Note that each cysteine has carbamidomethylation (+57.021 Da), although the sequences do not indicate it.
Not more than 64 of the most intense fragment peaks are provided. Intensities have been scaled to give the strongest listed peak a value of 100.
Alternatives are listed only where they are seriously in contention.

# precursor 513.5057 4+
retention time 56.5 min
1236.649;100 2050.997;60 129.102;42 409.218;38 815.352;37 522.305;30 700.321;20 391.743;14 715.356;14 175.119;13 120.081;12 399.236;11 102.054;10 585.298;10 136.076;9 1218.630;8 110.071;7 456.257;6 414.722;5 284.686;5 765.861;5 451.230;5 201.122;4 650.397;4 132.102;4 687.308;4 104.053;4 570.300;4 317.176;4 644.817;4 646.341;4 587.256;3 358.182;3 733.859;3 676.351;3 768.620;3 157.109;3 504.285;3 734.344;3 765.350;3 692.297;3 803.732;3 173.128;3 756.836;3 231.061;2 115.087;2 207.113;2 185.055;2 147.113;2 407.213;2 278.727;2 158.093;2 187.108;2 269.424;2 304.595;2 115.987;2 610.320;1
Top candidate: RLEGEDDPDRSMKLSFR, probability 0.99
Molecular formula: C85H139N27O30S | Mass error: +1.7 ppm | Bond coverage: 10 of 16 | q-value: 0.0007 | Protein match: Chromogranin-A (Chga, P26339) | Protein positions: 373-389 | Species: Mus musculus | Observed mass: 2049.994 Da
Ions assigned: 1236.649 = y10; 2050.997 = precursor; 409.218 = y3; 815.352 = b7; 522.305 = y4; 700.321 = b6; 715.356 = PDRSMK internal; 175.119 = y1; 120.081 = imm F; 399.236 = b3; 102.054 = imm E; 585.298 = b5; 1218.630 = y10-H2O; 456.257 = b4; 451.230 = y11^3; 201.122 = LS internal; 650.397 = y5; 104.053 = imm M; 570.300 = y9^2; 587.256 = PDRSM internal; 733.859 = y12^2; 676.351 = y11^2; 157.109 = y1-H2O; 504.285 = y4-H2O; 765.350 = b13^2; 692.297 = b12-H2O^2; 173.128 = LS-CO internal; 756.836 = b13-NH3^2; 231.061 = DD internal; 158.093 = y1-NH3; 610.320 = y10-NH3^2

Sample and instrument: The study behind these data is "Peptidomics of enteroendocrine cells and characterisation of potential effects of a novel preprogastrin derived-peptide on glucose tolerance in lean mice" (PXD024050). The sample was taken from Mus musculus. The peptides under study were measured in the absence of a protease digestion step. MS/MS acquired on Q Exactive.